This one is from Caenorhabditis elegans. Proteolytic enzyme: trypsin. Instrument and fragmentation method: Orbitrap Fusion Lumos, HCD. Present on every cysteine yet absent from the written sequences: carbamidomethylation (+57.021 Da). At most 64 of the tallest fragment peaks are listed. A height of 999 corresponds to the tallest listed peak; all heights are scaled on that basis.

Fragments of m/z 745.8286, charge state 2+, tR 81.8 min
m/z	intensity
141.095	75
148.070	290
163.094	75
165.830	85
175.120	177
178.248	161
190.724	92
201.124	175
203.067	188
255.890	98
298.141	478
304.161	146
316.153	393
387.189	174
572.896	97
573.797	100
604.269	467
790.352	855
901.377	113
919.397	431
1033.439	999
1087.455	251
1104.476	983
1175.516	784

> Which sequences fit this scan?
N(+0.98)SLAANEWGNEER
ID confidence: confident

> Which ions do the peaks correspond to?
m/z 175.120: y1
m/z 304.161: y2
m/z 604.269: y5
m/z 790.352: y6
m/z 919.397: y7
m/z 1033.439: y8
m/z 1104.476: y9
m/z 1175.516: y10
m/z 203.067: b2
m/z 316.153: b3
m/z 387.189: b4
m/z 901.377: y7-H2O
m/z 1087.455: y9-NH3
m/z 298.141: b3-H2O
m/z 201.124: internal SL